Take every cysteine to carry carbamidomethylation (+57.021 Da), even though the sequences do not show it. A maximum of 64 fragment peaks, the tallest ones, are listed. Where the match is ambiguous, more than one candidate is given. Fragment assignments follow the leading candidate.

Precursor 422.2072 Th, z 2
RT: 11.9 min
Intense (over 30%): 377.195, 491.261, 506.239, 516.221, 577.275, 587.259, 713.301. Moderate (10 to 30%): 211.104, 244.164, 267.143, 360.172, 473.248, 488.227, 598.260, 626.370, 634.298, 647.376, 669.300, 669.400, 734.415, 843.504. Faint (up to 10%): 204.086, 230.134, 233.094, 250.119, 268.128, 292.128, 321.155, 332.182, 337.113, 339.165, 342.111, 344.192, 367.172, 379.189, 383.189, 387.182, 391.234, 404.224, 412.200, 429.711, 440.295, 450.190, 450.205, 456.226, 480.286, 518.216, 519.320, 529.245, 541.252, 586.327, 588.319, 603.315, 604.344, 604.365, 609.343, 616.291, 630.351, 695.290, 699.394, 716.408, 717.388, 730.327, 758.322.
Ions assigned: none
Rank 1: unassigned
Measured neutral mass: 842.400 Da

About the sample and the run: Organism of origin: Flavobacterium johnsoniae. Recorded for this sample: medium: CYE medium. enzyme=trypsin. MS/MS acquired on timsTOF Pro.